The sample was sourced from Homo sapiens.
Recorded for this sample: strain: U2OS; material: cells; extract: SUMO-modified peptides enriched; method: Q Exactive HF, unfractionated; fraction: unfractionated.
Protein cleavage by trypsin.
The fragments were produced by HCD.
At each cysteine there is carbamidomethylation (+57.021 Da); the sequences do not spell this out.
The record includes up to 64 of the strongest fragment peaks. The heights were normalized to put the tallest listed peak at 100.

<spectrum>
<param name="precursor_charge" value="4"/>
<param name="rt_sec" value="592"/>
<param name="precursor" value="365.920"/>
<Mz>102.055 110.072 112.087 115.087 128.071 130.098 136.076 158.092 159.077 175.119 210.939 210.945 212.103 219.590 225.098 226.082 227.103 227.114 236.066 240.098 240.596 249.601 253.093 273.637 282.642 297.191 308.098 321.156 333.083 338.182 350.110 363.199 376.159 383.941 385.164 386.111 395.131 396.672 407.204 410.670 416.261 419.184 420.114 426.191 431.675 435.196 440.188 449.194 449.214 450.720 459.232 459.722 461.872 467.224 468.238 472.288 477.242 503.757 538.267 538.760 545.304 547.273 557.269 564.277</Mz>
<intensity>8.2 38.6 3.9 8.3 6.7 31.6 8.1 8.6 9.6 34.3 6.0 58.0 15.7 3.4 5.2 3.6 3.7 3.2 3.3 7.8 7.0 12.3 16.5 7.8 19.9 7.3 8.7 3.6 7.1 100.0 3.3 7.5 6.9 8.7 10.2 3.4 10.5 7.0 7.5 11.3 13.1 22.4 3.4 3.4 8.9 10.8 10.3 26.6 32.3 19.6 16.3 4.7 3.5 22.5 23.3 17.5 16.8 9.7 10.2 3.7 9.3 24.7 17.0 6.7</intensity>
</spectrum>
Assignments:
175.119,y1
338.182,y2
467.224,y3
564.277,y4
282.642,y4++
468.238,y7++
503.757,y8++
547.273,y9++
449.214,y11+++
385.164,b7++
449.194,b8++
158.092,y1-NH3
321.156,y2-NH3
273.637,y4-H2O++
459.232,y7-H2O++
459.722,y7-NH3++
538.267,y9-H2O++
538.760,y9-NH3++
350.110,b3-H2O
376.159,b7-H2O++
440.188,b8-H2O++
159.077,int SA
225.098,int HS
227.103,int PE
253.093,int DH
102.055,imm E
110.072,imm H
112.087,imm R-NH3
136.076,imm Y
Assignment: DDHSASRQPEYR
Chance of being right: 0.99
Lower-ranked matches: -
Mods: none; Molecular formula: C59H89N21O23; Intensity explained: 55%; Species: Homo sapiens